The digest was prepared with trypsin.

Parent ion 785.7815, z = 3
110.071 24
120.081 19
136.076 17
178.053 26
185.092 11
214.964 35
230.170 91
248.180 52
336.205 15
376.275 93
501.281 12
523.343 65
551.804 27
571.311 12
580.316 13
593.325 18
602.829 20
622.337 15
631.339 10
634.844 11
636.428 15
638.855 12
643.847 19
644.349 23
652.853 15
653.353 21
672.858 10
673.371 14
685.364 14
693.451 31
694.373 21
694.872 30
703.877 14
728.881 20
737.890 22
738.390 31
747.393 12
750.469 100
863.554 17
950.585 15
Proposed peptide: (tmt)-GIRDATSATTTTSLGGLFK(tmt)
Chance of being right: 99%
Alternative assignments: none close
Modifications: a TMT 6/10/11-plex tag on the N-terminus and a TMT 6/10/11-plex tag on K19; Formula: C97[13C]8H177N25[15N]2O33; Calculated mass: 2354.3211 Da
What each peak is:
120.081  imm(F)
230.170  tag ion
336.205  b4++
376.275  y1+
501.281  b8++
523.343  y2+
551.804  b9++
593.325  b10-H2O++
636.428  y3+
643.847  b11-H2O++
644.349  b11-H2O++ 13C
652.853  b11++
653.353  b11++ 13C
693.451  y4+
694.373  b12-H2O++
694.872  b12-H2O++ 13C
737.890  b13-H2O++
738.390  b13-H2O++ 13C
750.469  y5+
863.554  y6+
950.585  y7+